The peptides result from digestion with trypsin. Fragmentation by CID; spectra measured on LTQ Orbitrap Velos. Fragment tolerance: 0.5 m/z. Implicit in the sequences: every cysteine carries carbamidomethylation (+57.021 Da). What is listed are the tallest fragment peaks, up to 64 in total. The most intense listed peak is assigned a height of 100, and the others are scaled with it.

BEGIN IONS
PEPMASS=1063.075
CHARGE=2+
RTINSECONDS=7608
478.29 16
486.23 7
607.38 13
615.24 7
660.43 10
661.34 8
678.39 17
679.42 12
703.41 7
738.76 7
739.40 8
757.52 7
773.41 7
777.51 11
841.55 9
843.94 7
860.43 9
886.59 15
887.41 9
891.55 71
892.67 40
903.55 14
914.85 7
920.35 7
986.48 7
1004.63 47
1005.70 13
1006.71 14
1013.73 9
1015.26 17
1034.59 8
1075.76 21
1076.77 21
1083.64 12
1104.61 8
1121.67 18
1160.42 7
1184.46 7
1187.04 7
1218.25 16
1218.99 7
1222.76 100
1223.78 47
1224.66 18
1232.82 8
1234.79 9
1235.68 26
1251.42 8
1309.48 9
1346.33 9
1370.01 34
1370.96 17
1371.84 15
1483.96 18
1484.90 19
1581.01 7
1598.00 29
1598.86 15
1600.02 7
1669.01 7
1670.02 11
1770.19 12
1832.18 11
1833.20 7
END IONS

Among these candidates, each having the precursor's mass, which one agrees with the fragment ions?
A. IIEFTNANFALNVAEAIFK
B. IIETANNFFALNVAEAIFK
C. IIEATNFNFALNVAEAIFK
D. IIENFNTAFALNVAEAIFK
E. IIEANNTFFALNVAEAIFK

B, peptide IIETANNFFALNVAEAIFK. Matched fragment ions of the b and y series: 14 for A, 18 for B, 16 for C, 14 for D and 15 for E.

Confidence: almost certain
Fragment ions: 478.29 [y4], 607.38 [y5], 678.39 [y6], 777.51 [y7], 891.55 [y8], 1004.63 [y9], 1075.76 [y10], 1222.76 [y11], 1370.01 [y12], 1483.96 [y13], 1598.00 [y14], 1669.01 [y15], 1770.19 [y16], 1006.71 [y18^2], 903.55 [b8], 1121.67 [b10], 1234.79 [b11], 1832.18 [b17], 660.43 [y6-H2O], 986.48 [y9-H2O], 1581.01 [y14-NH3], 739.40 [b7-NH3], 886.59 [b8-NH3], 1104.61 [b10-NH3], 887.41 [b8-NH3 isotope], 892.67 [y8 isotope], 1005.70 [y9 isotope], 1223.78 [y11 isotope], 1370.96 [y12 isotope], 1484.90 [y13 isotope], 1598.86 [y14 isotope], 1833.20 [b17 isotope]